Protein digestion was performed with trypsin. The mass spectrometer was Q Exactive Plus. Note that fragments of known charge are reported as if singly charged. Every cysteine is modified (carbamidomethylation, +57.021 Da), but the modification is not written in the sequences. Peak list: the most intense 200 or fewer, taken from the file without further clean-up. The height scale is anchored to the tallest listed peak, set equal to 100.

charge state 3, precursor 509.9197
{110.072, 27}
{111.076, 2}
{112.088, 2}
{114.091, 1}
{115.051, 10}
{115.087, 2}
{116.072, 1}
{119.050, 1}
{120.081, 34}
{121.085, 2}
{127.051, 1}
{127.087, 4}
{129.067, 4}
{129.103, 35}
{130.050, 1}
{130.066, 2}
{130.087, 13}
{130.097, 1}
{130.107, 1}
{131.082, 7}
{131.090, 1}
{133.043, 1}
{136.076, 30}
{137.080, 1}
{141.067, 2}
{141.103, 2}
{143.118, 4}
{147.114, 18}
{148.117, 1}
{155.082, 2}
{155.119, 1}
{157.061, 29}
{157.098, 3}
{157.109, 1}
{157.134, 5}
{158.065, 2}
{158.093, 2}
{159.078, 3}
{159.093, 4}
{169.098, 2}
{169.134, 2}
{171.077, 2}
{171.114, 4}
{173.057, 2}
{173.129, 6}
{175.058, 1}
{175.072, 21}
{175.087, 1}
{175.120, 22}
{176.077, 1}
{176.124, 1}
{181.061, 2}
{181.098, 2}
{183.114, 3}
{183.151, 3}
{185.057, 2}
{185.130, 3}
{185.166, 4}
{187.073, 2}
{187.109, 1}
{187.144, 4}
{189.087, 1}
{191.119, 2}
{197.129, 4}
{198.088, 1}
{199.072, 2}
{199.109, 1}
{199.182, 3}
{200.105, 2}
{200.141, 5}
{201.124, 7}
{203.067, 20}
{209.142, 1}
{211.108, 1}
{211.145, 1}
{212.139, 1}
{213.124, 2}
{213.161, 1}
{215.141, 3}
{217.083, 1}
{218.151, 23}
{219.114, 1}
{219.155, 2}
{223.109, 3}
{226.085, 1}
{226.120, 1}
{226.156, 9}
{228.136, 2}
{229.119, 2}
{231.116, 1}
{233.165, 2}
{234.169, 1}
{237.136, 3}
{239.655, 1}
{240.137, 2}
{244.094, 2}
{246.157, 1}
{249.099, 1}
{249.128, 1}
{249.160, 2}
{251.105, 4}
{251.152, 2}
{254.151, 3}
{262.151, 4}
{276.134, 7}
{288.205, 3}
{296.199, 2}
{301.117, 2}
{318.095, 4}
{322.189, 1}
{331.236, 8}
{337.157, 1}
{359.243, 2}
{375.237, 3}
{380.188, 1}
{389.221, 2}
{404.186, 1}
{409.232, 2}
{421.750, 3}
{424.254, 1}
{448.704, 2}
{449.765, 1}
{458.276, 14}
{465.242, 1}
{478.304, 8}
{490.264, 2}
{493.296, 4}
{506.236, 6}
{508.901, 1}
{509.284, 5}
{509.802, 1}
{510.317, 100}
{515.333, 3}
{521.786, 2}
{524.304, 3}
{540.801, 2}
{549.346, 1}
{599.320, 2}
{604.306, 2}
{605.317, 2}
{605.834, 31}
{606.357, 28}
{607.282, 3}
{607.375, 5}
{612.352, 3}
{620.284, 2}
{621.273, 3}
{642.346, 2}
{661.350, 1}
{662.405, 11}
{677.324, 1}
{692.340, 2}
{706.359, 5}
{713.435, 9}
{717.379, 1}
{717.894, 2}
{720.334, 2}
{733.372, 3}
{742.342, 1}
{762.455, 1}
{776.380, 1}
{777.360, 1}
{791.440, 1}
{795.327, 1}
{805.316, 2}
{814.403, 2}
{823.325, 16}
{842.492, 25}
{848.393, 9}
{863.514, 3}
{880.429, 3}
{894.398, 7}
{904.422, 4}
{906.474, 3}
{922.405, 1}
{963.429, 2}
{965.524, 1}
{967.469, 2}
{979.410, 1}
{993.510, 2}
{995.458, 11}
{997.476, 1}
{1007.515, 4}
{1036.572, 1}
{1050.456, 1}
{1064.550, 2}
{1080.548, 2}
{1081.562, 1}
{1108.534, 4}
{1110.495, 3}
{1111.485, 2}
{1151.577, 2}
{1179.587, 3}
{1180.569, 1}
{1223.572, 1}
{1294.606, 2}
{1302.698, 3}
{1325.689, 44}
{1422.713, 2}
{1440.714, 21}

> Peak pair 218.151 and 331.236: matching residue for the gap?
The step is 113.085; leucine or isoleucine (L/I) has residue mass 113.084 and matches it.

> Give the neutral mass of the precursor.
The value is 1526.737 Da, the product of (m/z − 1.00728) and 3.

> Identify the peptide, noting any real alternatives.
SDDYREGVGAFLAK (prob. 0.99)

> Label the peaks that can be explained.
  112.088 Imm-R-NH3
  120.081 Imm-F
  121.085 Imm-F 13C
  129.067 int(GA)
  129.103 y1-H2O
  130.087 y1-NH3
  136.076 Imm-Y
  137.080 Imm-Y 13C
  147.114 y1
  148.117 y1 13C
  157.098 int(GV)
  157.134 int(LA-CO)
  159.078 int(EG-CO)
  175.072 a2
  176.077 a2 13C
  185.057 b2-H2O
  185.130 int(LA)
  187.073 int(EG)
  191.119 int(AF-CO)
  200.141 y2-H2O
  201.124 y2-NH3
  203.067 b2
  218.151 y2
  219.114 int(AF)
  219.155 y2 13C
  228.136 int(VGA)
  239.655 y4²⁺
  276.134 int(GAF)
  318.095 b3
  331.236 y3
  389.221 int(GAFL)
  478.304 y4
  506.236 int(YREG)
  524.304 y10²⁺
  549.346 y5
  605.834 y11²⁺
  606.357 y6
  762.455 y8
  795.327 a7
  805.316 b7-H2O
  823.325 b7
  979.410 b9
  1050.456 b10
  1325.689 y12
  1422.713 y13-H2O
  1440.714 y13

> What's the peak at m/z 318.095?
m/z 318.095 is labelled b3, which refers to the first 3 residues (SDD), charge 1+.

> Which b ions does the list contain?
b2, b3, b7, b9 and b10.